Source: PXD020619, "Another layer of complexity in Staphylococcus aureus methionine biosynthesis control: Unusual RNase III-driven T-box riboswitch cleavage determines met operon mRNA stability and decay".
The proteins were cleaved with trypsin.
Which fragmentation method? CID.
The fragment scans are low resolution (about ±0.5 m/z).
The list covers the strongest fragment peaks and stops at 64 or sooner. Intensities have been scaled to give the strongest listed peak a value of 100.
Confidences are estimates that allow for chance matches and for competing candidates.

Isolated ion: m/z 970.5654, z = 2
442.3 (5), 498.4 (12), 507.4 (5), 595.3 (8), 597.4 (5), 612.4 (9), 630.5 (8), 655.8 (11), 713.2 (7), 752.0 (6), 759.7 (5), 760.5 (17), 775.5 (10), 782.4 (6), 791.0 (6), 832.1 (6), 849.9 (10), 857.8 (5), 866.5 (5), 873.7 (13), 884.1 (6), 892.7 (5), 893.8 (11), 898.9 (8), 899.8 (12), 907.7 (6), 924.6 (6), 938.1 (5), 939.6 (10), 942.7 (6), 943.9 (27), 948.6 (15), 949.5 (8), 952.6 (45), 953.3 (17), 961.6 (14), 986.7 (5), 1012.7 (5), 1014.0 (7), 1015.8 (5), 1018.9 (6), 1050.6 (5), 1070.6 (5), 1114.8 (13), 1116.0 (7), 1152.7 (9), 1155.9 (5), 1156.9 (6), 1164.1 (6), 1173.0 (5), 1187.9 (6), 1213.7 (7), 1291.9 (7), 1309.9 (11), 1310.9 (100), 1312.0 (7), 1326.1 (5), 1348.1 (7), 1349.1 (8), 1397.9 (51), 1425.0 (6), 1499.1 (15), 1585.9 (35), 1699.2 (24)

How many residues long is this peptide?
The peptide has 17 residues.

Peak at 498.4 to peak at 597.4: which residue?
For a gap of 99.0, the match is valine (V), with residue mass 99.1.

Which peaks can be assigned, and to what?
b4: 442.3
y4: 498.4
y5: 597.4
b6-H2O: 612.4
b6: 630.5
y6: 760.5
y7: 873.7
precursor-H2O++: 961.6
y8: 986.7
b10-NH3: 1050.6
y9: 1114.8
y10: 1213.7
y11: 1310.9
y11 M+1: 1312.0
y12: 1397.9
b13-H2O: 1425.0
y13: 1499.1
y14: 1585.9
y15: 1699.2

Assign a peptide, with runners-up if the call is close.
1. QIISTSPVQIIYVLTEK(+8.01), near certain

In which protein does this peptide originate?
HTH hxlR-type domain-containing protein (NWMN_2027, A0A0H3K9R2), residues 68 to 84.

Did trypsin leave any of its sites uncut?
No.

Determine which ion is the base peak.
m/z 1310.9 is labelled y11, which refers to the last 11 residues (PVQIIYVLTEK), charge 1+.